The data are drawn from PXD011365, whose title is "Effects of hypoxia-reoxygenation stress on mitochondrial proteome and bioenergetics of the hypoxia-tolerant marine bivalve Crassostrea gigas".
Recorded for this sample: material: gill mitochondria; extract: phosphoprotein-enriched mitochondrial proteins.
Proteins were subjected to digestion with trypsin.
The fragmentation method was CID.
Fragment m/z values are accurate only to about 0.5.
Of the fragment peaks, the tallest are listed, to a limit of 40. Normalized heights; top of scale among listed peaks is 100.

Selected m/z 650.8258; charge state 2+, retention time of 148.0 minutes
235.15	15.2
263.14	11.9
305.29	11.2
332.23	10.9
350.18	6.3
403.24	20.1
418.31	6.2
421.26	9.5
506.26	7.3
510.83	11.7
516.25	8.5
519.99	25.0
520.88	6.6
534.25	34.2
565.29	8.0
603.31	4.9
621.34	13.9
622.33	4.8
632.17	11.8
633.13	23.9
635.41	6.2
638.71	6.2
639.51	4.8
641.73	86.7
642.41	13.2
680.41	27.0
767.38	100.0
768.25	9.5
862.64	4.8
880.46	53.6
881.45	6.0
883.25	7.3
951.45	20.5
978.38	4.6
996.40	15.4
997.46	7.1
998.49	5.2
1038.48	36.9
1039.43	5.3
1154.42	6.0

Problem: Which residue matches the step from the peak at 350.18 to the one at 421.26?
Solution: The residue mass of alanine (A) is 71.04, which matches the gap of 71.08.

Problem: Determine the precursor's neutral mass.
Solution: Mass (neutral) 1299.637 Da, computed as (m/z − 1.00728) × 2.

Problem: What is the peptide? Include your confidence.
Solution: DFSALSDFLGTK (confidence 0.99)

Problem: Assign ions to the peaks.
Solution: a2 235.15; b2 263.14; y3 305.29; b3-18 332.23; b3 350.18; b4-18 403.24; y4 418.31; b4 421.26; a5 506.26; y10-18^2+ 510.83; b5-18 516.25; y10^2+ 519.99; b5 534.25; y5 565.29; b6-18 603.31; b6 621.34; b6 13C 622.33; p-18^2+ 641.73; y6 680.41; y7 767.38; y7 13C 768.25; y8-18 862.64; y8 880.46; y8 13C 881.45; b8 883.25; y9 951.45; b9-18 978.38; b9 996.40; b9 13C 997.46; y10 1038.48; y10 13C 1039.43; b11 1154.42

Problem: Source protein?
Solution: Failed axon connections-like protein (A0A8W8NC30), residues 239 to 250; it is shared, with other genes numbering 1.